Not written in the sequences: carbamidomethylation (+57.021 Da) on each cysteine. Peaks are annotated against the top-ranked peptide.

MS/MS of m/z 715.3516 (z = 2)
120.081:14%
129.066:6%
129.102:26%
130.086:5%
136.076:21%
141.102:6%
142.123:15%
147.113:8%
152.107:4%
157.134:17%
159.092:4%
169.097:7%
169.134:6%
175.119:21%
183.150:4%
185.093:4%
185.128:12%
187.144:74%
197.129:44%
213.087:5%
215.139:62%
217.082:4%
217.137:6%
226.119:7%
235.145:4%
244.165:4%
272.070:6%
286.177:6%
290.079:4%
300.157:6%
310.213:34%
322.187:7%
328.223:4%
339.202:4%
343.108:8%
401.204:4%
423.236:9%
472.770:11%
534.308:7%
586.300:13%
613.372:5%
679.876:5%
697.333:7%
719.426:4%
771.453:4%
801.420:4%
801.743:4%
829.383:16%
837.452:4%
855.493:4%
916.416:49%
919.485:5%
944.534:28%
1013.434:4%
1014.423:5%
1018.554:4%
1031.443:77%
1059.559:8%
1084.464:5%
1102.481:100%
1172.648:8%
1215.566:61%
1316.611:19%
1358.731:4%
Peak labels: 175.119 y1 +R; 322.187 y2 +F; 423.236 y3 +T; 586.300 y4 +Y; 829.383 y6 +DQ; 916.416 y7 +S; 1031.443 y8 +D; 1102.481 y9 +A; 1215.566 y10 +L; 1316.611 y11 +T; 215.139 b2 +IT; 328.223 b3 +L; 697.333 y5-NH3; 1013.434 y8-H2O; 1014.423 y8-NH3; 1084.464 y9-H2O; 197.129 b2-H2O; 310.213 b3-H2O; 187.144 a2; 157.134 int LA-CO; 185.128 int LA; 286.177 int TLA; 300.157 int LAD; 401.204 int TLAD; 120.081 immonium F; 136.076 immonium Y
ID: ITLADSDQYTFR - 99%
Mods: none
Chemical formula: C63H96N16O22
Share of listed intensity explained: 73%
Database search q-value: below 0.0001
Protein match: Alpha-2-macroglobulin (LOC127362918, A0A8P4G962)
Residues: 875-886
Taxon: Dicentrarchus labrax
Neutral mass: 1428.689 Da

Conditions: Sample organism: Dicentrarchus labrax. Experimental condition: material: blood serum. Digestion protease: trypsin. Acquisition was done on Orbitrap Exploris 480.